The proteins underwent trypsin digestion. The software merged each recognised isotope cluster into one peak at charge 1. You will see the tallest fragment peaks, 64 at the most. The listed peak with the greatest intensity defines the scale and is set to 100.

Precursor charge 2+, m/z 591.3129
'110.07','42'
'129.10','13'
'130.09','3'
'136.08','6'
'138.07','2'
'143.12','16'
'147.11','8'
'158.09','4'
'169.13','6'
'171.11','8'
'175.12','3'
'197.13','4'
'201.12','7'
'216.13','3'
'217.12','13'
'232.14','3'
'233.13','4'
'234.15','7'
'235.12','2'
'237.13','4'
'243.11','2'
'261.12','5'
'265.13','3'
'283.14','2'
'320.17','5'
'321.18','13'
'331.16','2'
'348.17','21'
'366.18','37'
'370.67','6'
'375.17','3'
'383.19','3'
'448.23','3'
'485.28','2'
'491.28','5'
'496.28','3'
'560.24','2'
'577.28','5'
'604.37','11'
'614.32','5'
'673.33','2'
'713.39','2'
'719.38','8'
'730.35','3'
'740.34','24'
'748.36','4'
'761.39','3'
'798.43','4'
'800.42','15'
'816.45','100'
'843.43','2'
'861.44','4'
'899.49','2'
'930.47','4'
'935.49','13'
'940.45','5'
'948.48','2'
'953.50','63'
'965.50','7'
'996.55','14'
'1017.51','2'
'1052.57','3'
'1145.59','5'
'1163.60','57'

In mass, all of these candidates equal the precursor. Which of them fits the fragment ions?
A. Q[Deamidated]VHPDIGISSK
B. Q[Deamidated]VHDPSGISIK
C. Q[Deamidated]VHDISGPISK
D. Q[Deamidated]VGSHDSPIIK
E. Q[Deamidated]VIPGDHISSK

The answer is A, Q[Deamidated]VHPDIGISSK.

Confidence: 0.99
Explained peaks: 110.07 imm. H, 129.10 y1-H2O, 130.09 y1-NH3, 143.12 IG-CO internal, 147.11 y1, 171.11 IG internal, 201.12 a2, 216.13 y2-H2O, 217.12 y2-NH3, 234.15 y2, 235.12 HP internal, 237.13 VH internal, 321.18 y3, 348.17 b3-H2O, 366.18 b3, 383.19 PDIG internal, 491.28 y5, 496.28 PDIGI internal, 560.24 b5-H2O, 604.37 y6, 673.33 b6-H2O, 730.35 b7-H2O, 748.36 b7, 798.43 y8-H2O, 816.45 y8, 843.43 b8-H2O, 861.44 b8, 930.47 b9-H2O, 935.49 y9-H2O, 948.48 b9, 953.50 y9, 1017.51 b10-H2O, 1052.57 y10